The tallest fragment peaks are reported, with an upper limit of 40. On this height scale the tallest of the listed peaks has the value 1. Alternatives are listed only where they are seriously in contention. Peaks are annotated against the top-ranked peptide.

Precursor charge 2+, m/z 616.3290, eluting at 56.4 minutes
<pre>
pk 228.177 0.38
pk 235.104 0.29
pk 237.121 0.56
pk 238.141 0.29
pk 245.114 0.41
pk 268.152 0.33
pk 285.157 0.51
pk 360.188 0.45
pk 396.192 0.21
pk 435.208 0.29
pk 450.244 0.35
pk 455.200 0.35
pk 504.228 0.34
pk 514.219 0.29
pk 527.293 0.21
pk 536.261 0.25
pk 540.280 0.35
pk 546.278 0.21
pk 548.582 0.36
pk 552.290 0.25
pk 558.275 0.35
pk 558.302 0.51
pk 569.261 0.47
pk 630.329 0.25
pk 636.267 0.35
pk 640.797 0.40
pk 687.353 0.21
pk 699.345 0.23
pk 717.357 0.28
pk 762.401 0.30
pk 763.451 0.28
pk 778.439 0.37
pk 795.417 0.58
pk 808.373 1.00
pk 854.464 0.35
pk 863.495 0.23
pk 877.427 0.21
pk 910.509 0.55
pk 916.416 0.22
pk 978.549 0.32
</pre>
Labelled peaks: [(237.121, "y2 +FA"), (762.401, "y7"), (795.417, "b7")]
Hits:
1. LLDQPDILSFA | favoured, 65%
Measured neutral mass: 1230.643 Da

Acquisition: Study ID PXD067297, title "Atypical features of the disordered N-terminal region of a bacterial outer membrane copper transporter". Organism of origin: Caulobacter vibrioides NA1000. Recorded for this sample: strain: NA1000; medium: PYE. Digest: trypsin. The mass spectrometer was timsTOF Pro.